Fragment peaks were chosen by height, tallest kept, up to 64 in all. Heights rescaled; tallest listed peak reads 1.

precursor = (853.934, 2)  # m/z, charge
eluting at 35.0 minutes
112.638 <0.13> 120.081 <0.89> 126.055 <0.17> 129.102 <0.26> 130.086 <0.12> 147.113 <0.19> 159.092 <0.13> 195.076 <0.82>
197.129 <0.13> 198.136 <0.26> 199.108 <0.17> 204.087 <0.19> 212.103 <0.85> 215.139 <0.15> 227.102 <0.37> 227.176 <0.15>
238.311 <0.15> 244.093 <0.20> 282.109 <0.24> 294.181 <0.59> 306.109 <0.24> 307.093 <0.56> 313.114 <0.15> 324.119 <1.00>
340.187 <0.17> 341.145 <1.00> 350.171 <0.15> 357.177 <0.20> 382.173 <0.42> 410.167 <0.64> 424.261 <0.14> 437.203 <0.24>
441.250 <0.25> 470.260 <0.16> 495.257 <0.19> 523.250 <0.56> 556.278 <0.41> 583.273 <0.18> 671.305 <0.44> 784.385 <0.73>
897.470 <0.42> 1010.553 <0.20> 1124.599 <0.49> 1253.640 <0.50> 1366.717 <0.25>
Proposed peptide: NPELQ(deam)NLLLDDFFK
Conf.: near certain
Bond coverage: 12 of 13
Measured neutral mass: 1705.853 Da
Matched peaks: 324.119: b(3)-NH3, 341.145: b(3), 120.081: F immonium, 212.103: b(2), 195.076: b(2)-NH3, 784.385: y(6), 294.181: y(2), 1253.640: y(10), 1124.599: y(9), 671.305: y(5), 897.470: y(7), 556.278: y(4), 227.102: internal PE, 129.102: y(1)-H2O, 441.250: y(3), 1366.717: y(11), 437.203: b(4)-NH3, 1010.553: y(8), 357.177: internal LQ(deam)N, 244.093: internal Q(deam)N, 147.113: y(1), 583.273: b(5), 340.187: internal PEL, 199.108: internal PE-CO, 470.260: internal LQ(deam)NL, 227.176: internal LL, 130.086: y(1)-NH3

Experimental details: Origin (species): Homo sapiens. Recorded for this sample: material: sputum. Digestion protease: trypsin. Spectra were acquired on Q Exactive HF.